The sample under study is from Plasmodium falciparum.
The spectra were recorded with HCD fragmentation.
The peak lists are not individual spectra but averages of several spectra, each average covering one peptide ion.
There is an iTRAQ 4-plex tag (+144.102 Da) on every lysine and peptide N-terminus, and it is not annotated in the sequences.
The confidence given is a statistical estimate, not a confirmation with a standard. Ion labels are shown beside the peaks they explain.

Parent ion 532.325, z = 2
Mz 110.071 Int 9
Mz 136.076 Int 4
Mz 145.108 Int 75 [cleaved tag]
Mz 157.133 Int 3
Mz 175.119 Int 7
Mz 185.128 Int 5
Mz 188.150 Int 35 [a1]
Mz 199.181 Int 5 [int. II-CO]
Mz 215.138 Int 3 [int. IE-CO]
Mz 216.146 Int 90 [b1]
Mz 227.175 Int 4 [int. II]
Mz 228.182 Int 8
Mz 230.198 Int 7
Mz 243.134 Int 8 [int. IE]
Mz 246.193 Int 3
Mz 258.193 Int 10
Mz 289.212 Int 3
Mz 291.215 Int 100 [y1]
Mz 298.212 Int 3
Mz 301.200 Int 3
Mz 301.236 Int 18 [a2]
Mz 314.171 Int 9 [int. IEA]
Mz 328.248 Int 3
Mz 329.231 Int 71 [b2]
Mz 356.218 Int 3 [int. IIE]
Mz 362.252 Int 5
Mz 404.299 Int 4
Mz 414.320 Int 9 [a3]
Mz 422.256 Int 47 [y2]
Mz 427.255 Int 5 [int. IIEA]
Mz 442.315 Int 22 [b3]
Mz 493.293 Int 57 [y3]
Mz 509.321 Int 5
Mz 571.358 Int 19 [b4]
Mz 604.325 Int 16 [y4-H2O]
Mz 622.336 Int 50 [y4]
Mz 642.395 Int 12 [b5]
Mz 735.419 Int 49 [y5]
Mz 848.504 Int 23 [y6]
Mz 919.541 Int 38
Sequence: AIIEAMK
Confidence: high
Modified residues: only the fixed ones; Chemical formula: C42[13C]6H86N10[15N]2O12S; Calculated mass: 1062.6351 Da; Intensity explained: 86%